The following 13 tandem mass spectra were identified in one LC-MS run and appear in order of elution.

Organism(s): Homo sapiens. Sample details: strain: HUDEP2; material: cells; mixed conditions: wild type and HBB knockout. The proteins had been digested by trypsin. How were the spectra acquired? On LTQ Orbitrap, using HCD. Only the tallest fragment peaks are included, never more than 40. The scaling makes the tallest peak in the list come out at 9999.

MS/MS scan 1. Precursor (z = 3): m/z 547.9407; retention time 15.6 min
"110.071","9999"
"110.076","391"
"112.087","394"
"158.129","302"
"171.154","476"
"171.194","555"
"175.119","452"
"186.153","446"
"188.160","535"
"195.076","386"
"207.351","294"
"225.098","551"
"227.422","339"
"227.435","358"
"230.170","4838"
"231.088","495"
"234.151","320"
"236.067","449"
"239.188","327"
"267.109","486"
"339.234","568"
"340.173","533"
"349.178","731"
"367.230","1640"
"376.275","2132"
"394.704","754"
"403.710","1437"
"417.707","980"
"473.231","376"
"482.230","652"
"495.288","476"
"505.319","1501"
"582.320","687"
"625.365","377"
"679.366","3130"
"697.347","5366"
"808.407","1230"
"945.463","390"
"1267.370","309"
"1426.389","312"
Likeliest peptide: [+229.1629]-HQSDHEC[+71.0371]EK[+229.1629]
Estimated probability: 0.90
Protein match: AN1-type zinc finger protein 1 (ZFAND1, Q8TCF1) | Position in protein: 92-100 | Organism: Homo sapiens
What each peak is:
ion	m/z
y1 +K[+229.1629]	376.275
y2 +E	505.319
y3 +C[+71.0371]	679.366
y4 +E	808.407
y5 +H	945.463
y5++	473.231
b1 +[+229.1629]-H	367.230
b2 +Q	495.288
b3 +S	582.320
b4 +D	697.347
b4++	349.178
b5++ +H	417.707
b6++ +E	482.230
b4-H2O++	340.173
a1	339.234
internal HE	267.109
immonium H	110.071
intact tag	230.170

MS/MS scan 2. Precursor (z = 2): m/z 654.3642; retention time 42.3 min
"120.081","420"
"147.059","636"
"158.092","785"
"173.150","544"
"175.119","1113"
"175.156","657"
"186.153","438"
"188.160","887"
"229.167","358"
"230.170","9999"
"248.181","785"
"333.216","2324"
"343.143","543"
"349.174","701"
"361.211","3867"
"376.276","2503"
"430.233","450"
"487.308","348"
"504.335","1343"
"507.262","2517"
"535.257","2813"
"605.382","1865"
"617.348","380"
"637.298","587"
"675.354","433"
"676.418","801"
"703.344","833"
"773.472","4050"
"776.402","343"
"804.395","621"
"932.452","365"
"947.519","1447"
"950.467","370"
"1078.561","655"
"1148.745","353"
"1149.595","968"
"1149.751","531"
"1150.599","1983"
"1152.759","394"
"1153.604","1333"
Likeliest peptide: [+229.1629]-MC[+71.0371]PATQK[+229.1629]
Estimated probability: 0.90
Protein match: Pinin (PNN, Q9H307) | Position in protein: 248-254 | Organism: Homo sapiens
What each peak is:
ion	m/z
y1 +K[+229.1629]	376.276
y2 +Q	504.335
y3 +T	605.382
y4 +A	676.418
y5 +P	773.472
y6 +C[+71.0371]	947.519
b1 +[+229.1629]-M	361.211
b2 +C[+71.0371]	535.257
b4 +PA	703.344
b5 +T	804.395
b6 +Q	932.452
y2-NH3	487.308
a1	333.216
a2	507.262
a4	675.354
a5	776.402
internal C[+71.0371]PA	343.143
intact tag	230.170

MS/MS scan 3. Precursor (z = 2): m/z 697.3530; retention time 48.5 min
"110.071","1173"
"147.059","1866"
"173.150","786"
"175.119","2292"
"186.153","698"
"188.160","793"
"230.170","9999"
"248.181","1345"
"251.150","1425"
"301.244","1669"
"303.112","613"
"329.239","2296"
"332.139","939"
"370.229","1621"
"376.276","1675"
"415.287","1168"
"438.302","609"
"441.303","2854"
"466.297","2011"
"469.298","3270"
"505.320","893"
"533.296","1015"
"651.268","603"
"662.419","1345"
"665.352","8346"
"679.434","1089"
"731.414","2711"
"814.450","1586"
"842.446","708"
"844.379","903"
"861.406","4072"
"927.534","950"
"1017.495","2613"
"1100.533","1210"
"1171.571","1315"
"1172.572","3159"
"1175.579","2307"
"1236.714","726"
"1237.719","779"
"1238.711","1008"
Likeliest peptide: [+229.1629]-M[+15.9949]GVPIC[+71.0371]GAC[+71.0371]R
Estimated probability: 0.90
What each peak is:
ion	m/z
y1 +R	175.119
y5	651.268
y7 +PI	861.406
y9 +GV	1017.495
b3 +[+229.1629]-M[+15.9949]GV	533.296
y2-NH3	332.139
y7-NH3	844.379
b2-CH4SO	370.229
b3-CH4SO	469.298
b5-CH4SO	679.434
p-CH4SO++	665.352
intact tag	230.170

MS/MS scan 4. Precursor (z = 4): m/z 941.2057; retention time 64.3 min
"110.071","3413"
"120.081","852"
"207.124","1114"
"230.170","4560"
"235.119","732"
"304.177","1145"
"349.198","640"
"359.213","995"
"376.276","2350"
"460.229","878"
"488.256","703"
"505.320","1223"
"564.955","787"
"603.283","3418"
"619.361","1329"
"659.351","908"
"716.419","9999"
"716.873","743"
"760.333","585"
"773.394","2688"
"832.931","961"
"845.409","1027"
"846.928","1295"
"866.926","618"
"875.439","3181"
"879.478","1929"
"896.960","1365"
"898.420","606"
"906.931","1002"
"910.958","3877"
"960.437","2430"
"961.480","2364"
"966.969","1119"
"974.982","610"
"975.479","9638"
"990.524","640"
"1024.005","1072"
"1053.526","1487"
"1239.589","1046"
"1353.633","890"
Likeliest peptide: [+229.1629]-EEDLEDK[+229.1629]NNFGAEPPHQNGEC[+71.0371]YPNEK[+229.1629]
Estimated probability: 0.90
Protein match: Heat shock protein 105 kDa (HSPH1, Q92598) | Position in protein: 825-850 | Organism: Homo sapiens
What each peak is:
ion	m/z
y1 +K[+229.1629]	376.276
y2 +E	505.320
y3 +N	619.361
y4 +P	716.419
y5 +Y	879.478
y6 +C[+71.0371]	1053.526
y8 +GE	1239.589
y9 +N	1353.633
y13++	906.931
b1 +[+229.1629]-E	359.213
b2 +E	488.256
b3 +D	603.283
b5 +LE	845.409
b6 +D	960.437
b7++ +K[+229.1629]	659.351
b9++ +NN	773.394
b10++ +F	846.928
b11++ +G	875.439
b12++ +A	910.958
b13++ +E	975.479
b14++ +P	1024.005
y13-NH3++	898.420
b11-NH3++	866.926
b13-NH3++	966.969
internal PH-CO	207.124
internal PH	235.119
internal PPHQ	460.229
immonium H	110.071
immonium F	120.081
intact tag	230.170

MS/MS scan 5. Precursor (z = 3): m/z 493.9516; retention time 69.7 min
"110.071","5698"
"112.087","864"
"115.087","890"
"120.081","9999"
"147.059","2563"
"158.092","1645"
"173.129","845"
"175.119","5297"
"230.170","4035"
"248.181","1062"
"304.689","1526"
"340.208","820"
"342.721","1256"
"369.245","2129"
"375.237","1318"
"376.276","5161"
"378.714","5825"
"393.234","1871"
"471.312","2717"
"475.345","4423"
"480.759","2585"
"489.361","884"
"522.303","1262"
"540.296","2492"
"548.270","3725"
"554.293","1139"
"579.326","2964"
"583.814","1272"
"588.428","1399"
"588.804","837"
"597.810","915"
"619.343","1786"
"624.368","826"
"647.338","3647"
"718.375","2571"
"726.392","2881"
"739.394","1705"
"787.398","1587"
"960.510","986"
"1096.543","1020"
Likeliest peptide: [+229.1629]-C[+71.0371]SGVAC[+71.0371]LVK[+229.1629]
Estimated probability: 0.90
Protein match: Actin nucleation-promoting factor WASL (WASL, O00401) | Position in protein: 61-69 | Organism: Homo sapiens
What each peak is:
ion	m/z
y1 +K[+229.1629]	376.276
y2 +V	475.345
y3 +L	588.428
b3 +[+229.1629]-C[+71.0371]SG	548.270
b4 +V	647.338
b5 +A	718.375
a4	619.343
intact tag	230.170
Likely interfering peptide: [TMT6plex]-RPTGDFGFSLR (3+, m/z 494.61): y1 175.119, y3 375.237, y4 522.303, y5 579.326, y6 726.392, b7 960.510, y10 1096.543

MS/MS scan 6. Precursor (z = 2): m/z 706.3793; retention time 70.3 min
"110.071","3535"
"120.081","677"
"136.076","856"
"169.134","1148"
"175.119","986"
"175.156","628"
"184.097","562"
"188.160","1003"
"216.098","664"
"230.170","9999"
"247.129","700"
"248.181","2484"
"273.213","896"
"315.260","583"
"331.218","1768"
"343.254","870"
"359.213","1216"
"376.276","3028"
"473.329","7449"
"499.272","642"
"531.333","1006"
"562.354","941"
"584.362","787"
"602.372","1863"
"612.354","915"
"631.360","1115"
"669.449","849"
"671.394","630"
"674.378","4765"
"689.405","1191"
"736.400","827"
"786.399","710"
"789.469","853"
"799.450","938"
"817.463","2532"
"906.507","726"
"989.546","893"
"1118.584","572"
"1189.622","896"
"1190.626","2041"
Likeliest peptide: [+229.1629]-EM[+15.9949]GLC[+71.0371]WK[+229.1629]
Estimated probability: 0.90
Protein match: N-acylneuraminate cytidylyltransferase (CMAS, Q8NFW8) | Position in protein: 360-366 | Organism: Homo sapiens
What each peak is:
ion	m/z
y1 +K[+229.1629]	376.276
y2 +W	562.354
y3 +C[+71.0371]	736.400
y5 +GL	906.507
b1 +[+229.1629]-E	359.213
y6-CH4SO	989.546
b3-CH4SO	499.272
b4-CH4SO	612.354
b5-CH4SO	786.399
a1	331.218
p-CH4SO++	674.378
intact tag	230.170

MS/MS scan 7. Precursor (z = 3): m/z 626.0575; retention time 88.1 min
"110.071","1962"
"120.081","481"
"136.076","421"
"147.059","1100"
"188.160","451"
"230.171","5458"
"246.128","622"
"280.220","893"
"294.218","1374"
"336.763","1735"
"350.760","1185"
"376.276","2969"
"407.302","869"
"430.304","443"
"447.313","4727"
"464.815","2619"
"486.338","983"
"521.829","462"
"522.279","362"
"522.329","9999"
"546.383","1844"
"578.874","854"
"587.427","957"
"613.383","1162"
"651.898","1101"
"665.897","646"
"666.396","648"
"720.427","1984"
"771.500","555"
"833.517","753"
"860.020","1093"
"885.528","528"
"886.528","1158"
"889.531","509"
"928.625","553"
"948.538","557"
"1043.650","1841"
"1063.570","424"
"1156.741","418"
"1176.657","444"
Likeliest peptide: [+229.1629]-K[+229.1629]ILDDIC[+71.0371]VAK[+229.1629]
Estimated probability: 0.90
Protein match: Lysine--tRNA ligase (KARS1, Q15046) | Position in protein: 421-430 | Organism: Homo sapiens
What each peak is:
ion	m/z
y1 +K[+229.1629]	376.276
y2 +A	447.313
y3 +V	546.383
y4 +C[+71.0371]	720.427
y5 +I	833.517
y6 +D	948.538
y7 +D	1063.570
y8 +L	1176.657
b1 +[+229.1629]-K[+229.1629]	587.427
b1++	294.218
b2++ +I	350.760
b3++ +L	407.302
b4 +D	928.625
b4++	464.815
b5 +D	1043.650
b5++	522.329
b6 +I	1156.741
b6++	578.874
b7++ +C[+71.0371]	665.897
intact tag	230.171
b7++ isotope	666.396

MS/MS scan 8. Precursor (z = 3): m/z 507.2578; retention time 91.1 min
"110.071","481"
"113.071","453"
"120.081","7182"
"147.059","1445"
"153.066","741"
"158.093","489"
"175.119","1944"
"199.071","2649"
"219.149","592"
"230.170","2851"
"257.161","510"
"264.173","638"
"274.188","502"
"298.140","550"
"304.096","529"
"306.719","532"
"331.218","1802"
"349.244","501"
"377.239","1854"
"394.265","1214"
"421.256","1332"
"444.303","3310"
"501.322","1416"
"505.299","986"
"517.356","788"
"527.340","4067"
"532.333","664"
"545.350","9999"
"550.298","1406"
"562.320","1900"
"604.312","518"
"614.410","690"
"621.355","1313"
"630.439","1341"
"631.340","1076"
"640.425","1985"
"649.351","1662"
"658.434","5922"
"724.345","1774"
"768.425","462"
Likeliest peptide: [+229.1629]-FQGSFC[+71.0371]EFVR
Estimated probability: 0.90
Protein match: Cohesin subunit SA-3 (STAG3, Q9UJ98) | Position in protein: 187-196 | Organism: Homo sapiens
What each peak is:
ion	m/z
y1 +R	175.119
y2 +V	274.188
y3 +F	421.256
y4 +E	550.298
y5 +C[+71.0371]	724.345
b1 +[+229.1629]-F	377.239
b2 +Q	505.299
b3 +G	562.320
b4 +S	649.351
y1-NH3	158.093
y2-NH3	257.161
b4-H2O	631.340
a1	349.244
a4	621.355
immonium F	120.081
intact tag	230.170

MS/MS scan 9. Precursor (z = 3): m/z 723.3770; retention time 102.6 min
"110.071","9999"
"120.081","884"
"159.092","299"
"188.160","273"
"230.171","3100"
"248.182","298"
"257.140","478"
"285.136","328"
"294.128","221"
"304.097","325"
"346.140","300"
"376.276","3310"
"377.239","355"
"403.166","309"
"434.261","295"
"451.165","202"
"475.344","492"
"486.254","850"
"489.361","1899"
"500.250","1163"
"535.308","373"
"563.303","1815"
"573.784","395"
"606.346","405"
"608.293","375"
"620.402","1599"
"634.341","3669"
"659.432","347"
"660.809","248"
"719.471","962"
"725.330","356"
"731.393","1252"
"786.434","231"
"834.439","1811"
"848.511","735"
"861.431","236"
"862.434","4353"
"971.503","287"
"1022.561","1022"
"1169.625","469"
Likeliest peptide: [+229.1629]-FGEAPMHFC[+71.0371]EVMLK[+229.1629]
Estimated probability: 0.90
Protein match: Anaphase-promoting complex subunit 2 (ANAPC2, Q9UJX6) | Position in protein: 549-562 | Organism: Homo sapiens
What each peak is:
ion	m/z
y1 +K[+229.1629]	376.276
y2 +L	489.361
y3 +M	620.402
y4 +V	719.471
y5 +E	848.511
y6 +C[+71.0371]	1022.561
y7 +F	1169.625
b1 +[+229.1629]-F	377.239
b2 +G	434.261
b3 +E	563.303
b4 +A	634.341
b5 +P	731.393
b6 +M	862.434
b7++ +H	500.250
b8++ +F	573.784
b9++ +C[+71.0371]	660.809
b10++ +E	725.330
a3	535.308
a4	606.346
a6	834.439
internal HF-CO	257.140
internal HF	285.136
internal C[+71.0371]E	304.097
internal C[+71.0371]EV	403.166
internal FC[+71.0371]E	451.165
immonium H	110.071
immonium F	120.081
intact tag	230.171

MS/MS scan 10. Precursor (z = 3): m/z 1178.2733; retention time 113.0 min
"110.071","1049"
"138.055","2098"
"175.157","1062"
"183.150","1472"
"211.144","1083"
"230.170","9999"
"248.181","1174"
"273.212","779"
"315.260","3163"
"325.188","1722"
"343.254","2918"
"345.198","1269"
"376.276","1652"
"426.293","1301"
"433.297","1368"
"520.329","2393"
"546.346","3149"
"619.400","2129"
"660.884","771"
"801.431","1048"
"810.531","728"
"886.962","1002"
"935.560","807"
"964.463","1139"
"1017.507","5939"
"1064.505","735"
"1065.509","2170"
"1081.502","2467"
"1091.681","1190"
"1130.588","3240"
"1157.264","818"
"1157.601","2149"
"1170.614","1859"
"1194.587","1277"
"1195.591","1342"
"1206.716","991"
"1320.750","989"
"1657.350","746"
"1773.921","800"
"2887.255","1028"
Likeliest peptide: [+229.1629]-LM[+15.9949]SSNSTDLPLNIEC[+71.0371]FMNDK[+229.1629]DVSGK[+229.1629]
Estimated probability: 0.90
Protein match: Heat shock protein 105 kDa (HSPH1, Q92598) | Position in protein: 276-300 | Organism: Homo sapiens
What each peak is:
ion	m/z
y1 +K[+229.1629]	376.276
y2 +G	433.297
y3 +S	520.329
y4 +V	619.400
y6 +K[+229.1629]D	1091.681
y6++	546.346
y7 +D	1206.716
y8 +N	1320.750
y8++	660.884
y11++ +C[+71.0371]FM	886.962
b1 +[+229.1629]-L	343.254
b8	1081.502
b9 +L	1194.587
b2-CH4SO	426.293
b6-CH4SO	801.431
b8-CH4SO	1017.507
b9-CH4SO	1130.588
a1	315.260
internal PLN	325.188
intact tag	230.170
b9 isotope	1195.591

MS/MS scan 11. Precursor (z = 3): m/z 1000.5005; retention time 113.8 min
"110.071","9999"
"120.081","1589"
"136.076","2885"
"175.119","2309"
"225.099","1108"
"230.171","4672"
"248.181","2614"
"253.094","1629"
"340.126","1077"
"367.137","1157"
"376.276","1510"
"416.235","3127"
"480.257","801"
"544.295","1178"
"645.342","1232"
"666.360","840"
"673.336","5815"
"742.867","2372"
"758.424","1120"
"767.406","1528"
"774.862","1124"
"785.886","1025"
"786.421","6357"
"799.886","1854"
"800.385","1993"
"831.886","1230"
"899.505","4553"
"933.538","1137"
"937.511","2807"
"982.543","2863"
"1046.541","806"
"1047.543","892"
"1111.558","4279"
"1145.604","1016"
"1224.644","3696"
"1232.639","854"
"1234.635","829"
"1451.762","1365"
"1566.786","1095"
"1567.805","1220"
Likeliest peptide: [+229.1629]-ADQELLM[+15.9949]YSHDNIIC[+71.0371]GITSVAFSR
Estimated probability: 0.90
Protein match: Guanine nucleotide-binding protein G(I)/G(S)/G(T) subunit beta-2 (GNB2, P62879) | Position in protein: 257-280 | Organism: Homo sapiens
What each peak is:
ion	m/z
y1 +R	175.119
y4 +AFS	480.257
y6 +SV	666.360
y7 +T	767.406
y9 +GI	937.511
y10 +C[+71.0371]	1111.558
y11 +I	1224.644
y13 +NI	1451.762
y14 +D	1566.786
b2 +[+229.1629]-AD	416.235
b3 +Q	544.295
b4 +E	673.336
b5 +L	786.421
b6 +L	899.505
b7 +M[+15.9949]	1046.541
b11++	774.862
b12++ +N	831.886
b7-CH4SO	982.543
b8-CH4SO	1145.604
b9-CH4SO	1232.639
a4	645.342
a5	758.424
internal SH	225.099
internal HD	253.094
internal SHD	340.126
internal HDN	367.137
immonium H	110.071
immonium F	120.081
immonium Y	136.076
intact tag	230.171
b7 isotope	1047.543

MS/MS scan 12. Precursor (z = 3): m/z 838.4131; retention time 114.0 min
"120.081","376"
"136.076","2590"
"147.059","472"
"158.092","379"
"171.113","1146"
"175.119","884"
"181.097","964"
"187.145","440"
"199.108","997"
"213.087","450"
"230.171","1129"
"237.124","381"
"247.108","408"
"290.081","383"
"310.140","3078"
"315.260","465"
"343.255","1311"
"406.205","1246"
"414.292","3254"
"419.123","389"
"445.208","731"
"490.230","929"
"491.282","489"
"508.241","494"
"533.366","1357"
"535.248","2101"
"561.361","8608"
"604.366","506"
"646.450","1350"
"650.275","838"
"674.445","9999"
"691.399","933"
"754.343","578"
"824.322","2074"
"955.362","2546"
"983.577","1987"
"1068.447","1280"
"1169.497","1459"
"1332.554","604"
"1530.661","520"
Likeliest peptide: [+229.1629]-LAFLPPDPTYTLMC[+71.0371]DESGSR
Estimated probability: 0.90
Protein match: Alpha/beta hydrolase domain-containing protein 17B (ABHD17B, Q5VST6) | Position in protein: 26-45 | Organism: Homo sapiens
What each peak is:
ion	m/z
y1 +R	175.119
y4 +SGS	406.205
y5 +E	535.248
y6 +D	650.275
y7 +C[+71.0371]	824.322
y8 +M	955.362
y9 +L	1068.447
y10 +T	1169.497
y11 +Y	1332.554
y13 +PT	1530.661
b1 +[+229.1629]-L	343.255
b2 +A	414.292
b3 +F	561.361
b4 +L	674.445
b7 +PPD	983.577
y1-NH3	158.092
a1	315.260
a3	533.366
a4	646.450
internal PT-CO	171.113
internal PT-H2O	181.097
internal PT	199.108
internal PD	213.087
internal C[+71.0371]D	290.081
internal PPD	310.140
internal C[+71.0371]DE	419.123
internal PPDPT	508.241
immonium F	120.081
immonium Y	136.076
intact tag	230.171

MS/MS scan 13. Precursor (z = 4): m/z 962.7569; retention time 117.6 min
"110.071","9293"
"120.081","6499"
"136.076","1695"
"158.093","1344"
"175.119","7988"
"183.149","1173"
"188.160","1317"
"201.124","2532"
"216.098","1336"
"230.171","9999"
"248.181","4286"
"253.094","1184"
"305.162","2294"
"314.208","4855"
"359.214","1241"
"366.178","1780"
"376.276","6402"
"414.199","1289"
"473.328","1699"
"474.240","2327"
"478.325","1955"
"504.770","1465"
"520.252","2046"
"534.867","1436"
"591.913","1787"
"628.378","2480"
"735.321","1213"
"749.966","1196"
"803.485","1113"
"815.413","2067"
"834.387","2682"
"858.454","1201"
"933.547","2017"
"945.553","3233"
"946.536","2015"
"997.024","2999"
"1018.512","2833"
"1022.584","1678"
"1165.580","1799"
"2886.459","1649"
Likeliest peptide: [+229.1629]-EDC[+71.0371]SVLAFVLDHLLPHTQNAEDK[+229.1629]DTPALAR
Estimated probability: 0.90
Protein match: E3 ubiquitin-protein ligase HUWE1 (HUWE1, Q7Z6Z7) | Position in protein: 2104-2133 | Organism: Homo sapiens
What each peak is:
ion	m/z
y1 +R	175.119
y6	628.378
y16++	997.024
b1 +[+229.1629]-E	359.214
b2 +D	474.240
b4 +C[+71.0371]S	735.321
b5 +V	834.387
b7 +LA	1018.512
b8 +F	1165.580
b12++	815.413
y1-NH3	158.093
internal DH	253.094
internal LDH	366.178
immonium H	110.071
immonium F	120.081
intact tag	230.171